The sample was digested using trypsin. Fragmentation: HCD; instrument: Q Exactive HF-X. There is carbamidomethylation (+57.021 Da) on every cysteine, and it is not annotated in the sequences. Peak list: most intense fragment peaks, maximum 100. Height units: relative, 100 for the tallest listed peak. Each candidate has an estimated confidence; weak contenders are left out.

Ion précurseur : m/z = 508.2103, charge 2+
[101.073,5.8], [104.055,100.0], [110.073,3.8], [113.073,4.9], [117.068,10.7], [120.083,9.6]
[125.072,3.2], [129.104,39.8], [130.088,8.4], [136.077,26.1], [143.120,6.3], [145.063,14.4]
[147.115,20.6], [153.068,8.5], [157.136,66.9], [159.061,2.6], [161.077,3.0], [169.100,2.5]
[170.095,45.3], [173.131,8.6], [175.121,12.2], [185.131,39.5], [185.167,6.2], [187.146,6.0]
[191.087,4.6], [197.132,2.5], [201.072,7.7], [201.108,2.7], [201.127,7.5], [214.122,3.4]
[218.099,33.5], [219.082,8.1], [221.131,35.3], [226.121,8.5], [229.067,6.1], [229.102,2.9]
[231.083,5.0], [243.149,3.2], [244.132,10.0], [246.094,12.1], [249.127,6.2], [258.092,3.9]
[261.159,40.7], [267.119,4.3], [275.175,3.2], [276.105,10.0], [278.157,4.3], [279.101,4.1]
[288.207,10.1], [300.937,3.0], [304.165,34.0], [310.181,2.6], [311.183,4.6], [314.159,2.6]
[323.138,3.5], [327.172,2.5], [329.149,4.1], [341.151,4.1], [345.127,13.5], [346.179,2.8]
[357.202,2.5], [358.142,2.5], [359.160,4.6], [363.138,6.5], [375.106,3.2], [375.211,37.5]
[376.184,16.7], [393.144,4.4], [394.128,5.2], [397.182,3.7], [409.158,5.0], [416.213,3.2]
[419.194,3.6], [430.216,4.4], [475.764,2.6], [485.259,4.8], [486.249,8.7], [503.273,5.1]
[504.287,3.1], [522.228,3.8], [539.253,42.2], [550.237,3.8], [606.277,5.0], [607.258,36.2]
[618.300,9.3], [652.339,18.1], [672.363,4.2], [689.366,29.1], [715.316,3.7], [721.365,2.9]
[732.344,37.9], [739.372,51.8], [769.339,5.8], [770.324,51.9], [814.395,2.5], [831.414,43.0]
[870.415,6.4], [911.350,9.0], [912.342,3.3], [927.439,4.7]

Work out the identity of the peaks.
- y1, 175.12
- y2, 304.17
- y3, 419.19
- y4, 550.24
- y5, 607.26
- y6, 770.32
- b2, 246.09
- b3, 409.16
- b2-NH3, 229.07
- a2, 218.10
- M immonium, 104.06
- Y immonium, 136.08

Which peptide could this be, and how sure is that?
- NMYGMN(deam)ER (99%)

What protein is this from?
Small ribosomal subunit protein uS4 (rpsD, A0AAW8R8L7, Carnobacterium divergens), residues 59 to 66 (other genes whose proteins hold it: 1).

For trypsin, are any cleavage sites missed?
The peptide contains none.

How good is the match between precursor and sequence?
That is an error of +15.9 ppm, since the calculated m/z is 508.2022.

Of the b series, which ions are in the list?
b2 and b3.